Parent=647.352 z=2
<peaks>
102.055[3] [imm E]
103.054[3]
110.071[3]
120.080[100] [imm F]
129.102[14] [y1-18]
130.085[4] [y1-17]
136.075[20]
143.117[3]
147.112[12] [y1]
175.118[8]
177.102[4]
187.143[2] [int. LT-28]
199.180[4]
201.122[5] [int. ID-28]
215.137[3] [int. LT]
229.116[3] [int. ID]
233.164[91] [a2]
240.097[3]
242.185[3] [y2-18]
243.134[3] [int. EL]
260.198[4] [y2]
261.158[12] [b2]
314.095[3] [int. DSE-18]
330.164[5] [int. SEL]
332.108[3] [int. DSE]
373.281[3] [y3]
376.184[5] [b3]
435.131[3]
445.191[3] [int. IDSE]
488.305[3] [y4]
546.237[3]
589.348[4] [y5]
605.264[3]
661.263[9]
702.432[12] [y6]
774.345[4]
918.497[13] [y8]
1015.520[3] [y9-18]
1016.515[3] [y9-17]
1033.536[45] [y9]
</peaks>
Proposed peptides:
#1 FIDSELTDIIK [99%]
Molecular formula: C59H96N12O20 | Calculated monoisotopic mass: 1292.6864 Da | Intensity explained: 84% | Cleavages seen: 8 of 10 | Neutral mass: 1292.689 Da | Order not shown by the fragments: F1-I2, S4-E5

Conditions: The study covers Dictyostelium discoideum and Salmonella enterica subsp. enterica serovar Typhimurium str. 14028S. Sample details: fraction: gel slice 3. The digest was prepared with trypsin. Spectra from Q Exactive, fragmentation method HCD.